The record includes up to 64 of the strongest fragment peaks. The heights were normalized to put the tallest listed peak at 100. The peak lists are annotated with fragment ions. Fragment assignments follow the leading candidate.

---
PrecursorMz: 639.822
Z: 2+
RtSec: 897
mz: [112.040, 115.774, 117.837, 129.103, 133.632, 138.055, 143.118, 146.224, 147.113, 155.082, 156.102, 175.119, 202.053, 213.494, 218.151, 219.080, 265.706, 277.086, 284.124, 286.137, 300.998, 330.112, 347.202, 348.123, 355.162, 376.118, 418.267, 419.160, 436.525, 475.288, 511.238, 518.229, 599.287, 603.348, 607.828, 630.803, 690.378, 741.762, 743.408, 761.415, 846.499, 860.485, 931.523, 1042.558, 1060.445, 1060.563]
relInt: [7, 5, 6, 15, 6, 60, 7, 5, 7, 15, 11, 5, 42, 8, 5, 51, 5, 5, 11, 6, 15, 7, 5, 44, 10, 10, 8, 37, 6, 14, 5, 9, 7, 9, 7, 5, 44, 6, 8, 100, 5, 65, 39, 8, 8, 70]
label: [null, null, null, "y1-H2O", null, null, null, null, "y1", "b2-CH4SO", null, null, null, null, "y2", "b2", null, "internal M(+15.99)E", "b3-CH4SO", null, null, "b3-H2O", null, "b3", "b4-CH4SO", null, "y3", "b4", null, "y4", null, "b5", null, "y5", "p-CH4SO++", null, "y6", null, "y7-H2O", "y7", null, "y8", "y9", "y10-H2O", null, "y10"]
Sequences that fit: {"AM(+15.99)EAVASQGK(+72.02)AK": 0.90}
Calculated monoisotopic mass: 1277.6286 Da
Matched intensity: 71%
Bonds covered: 10 of 11
Measured neutral mass: 1277.629 Da
Residues whose order the peaks leave open: A1-M2

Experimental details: Organism(s): Frankliniella sp. BIOUG14947-G11. Recorded for this sample: material: whole insect; extract: anti-lactyllysine immunoaffinity enrichment. Enzymatic digestion was performed using trypsin. For these measurements the instrument was Q Exactive HF and fragmentation was done by HCD.